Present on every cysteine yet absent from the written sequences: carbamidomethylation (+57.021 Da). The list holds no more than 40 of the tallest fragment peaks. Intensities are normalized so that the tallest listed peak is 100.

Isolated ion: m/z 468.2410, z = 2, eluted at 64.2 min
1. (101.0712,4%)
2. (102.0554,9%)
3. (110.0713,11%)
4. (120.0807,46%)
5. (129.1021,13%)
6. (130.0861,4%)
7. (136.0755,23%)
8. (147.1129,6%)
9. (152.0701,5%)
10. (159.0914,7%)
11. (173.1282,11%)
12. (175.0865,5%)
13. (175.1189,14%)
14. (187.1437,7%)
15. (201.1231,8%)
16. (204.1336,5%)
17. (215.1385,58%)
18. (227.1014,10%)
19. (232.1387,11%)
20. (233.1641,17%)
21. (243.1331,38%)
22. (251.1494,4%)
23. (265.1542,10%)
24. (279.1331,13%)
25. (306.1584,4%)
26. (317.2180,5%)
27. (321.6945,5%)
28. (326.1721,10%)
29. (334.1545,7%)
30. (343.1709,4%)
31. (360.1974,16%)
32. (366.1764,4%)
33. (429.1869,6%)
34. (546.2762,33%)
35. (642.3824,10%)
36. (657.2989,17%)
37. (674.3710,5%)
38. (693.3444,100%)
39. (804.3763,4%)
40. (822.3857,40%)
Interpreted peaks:
175.1189	y1 +R
232.1387	y2 +G
360.1974	y3 +Q
546.2762	y4 +W
693.3444	y5 +F
822.3857	y6 +E
243.1331	b2 +IE
343.1709	y3-NH3
804.3763	y6-H2O
215.1385	a2
306.1584	int(FW-CO)
334.1545	int(FW)
101.0712	imm Q
102.0554	imm E
120.0807	imm F
159.0914	imm W
Peptide call: IEFWQGR
Confidence in the match: 99%
Formula: C44H62N12O11
Calculated mass: 934.4661 Da
Intensity explained: 65%
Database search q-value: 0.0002

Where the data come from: The sample material stems from Marchantia polymorpha. The digesting enzyme was trypsin. The peptide ions were fragmented by HCD; the mass spectrometer was Q Exactive Plus.